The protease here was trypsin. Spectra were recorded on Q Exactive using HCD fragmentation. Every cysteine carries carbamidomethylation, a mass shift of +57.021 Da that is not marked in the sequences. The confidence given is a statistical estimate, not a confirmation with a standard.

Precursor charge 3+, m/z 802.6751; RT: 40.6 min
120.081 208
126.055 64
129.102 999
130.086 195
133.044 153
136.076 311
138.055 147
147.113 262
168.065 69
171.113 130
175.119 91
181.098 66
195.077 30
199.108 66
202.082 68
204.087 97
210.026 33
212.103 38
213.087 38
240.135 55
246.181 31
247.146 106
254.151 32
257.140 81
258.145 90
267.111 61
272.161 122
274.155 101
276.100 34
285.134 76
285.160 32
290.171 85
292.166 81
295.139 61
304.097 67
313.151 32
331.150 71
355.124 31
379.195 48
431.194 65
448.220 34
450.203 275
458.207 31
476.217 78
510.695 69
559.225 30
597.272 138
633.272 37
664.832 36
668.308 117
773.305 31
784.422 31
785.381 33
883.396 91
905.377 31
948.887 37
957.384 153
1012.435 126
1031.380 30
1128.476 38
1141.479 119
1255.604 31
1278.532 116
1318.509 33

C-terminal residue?
Lysine (K).

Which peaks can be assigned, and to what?
147.113 y1 +K, 290.171 y2 +E[Methyl], 450.203 y3 +C, 597.272 y4 +F, 668.308 y5 +A, 883.396 y7 +SQ, 1012.435 y8 +E, 1141.479 y9 +E, 1278.532 y10 +H, 957.384 y15++, 292.166 b2 +KY, 379.195 b3 +S, 1128.476 b9, 633.272 b10++ +H, 905.377 b15++, 129.102 y1-H2O, 130.086 y1-NH3, 272.161 y2-H2O, 948.887 y15-NH3++, 274.155 b2-H2O, 181.098 b3-H2O++, 476.217 b4-NH3, 171.113 internal PT-CO, 199.108 internal PT, 202.082 internal SN, 212.103 internal NP, 267.111 internal HE, 276.100 internal CE[Methyl]-CO, 295.139 internal NPT-H2O, 304.097 internal CE[Methyl], 313.151 internal NPT, 773.305 internal PTNCYH, 120.081 imm. F, 133.044 imm. C(cam), 136.076 imm. Y

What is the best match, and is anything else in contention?
- KYSNPTNCYHEESQAFCE[Methyl]K (confidence 90%)

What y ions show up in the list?
y1, y2, y3, y4, y5, y7, y8, y9, y10 and y15.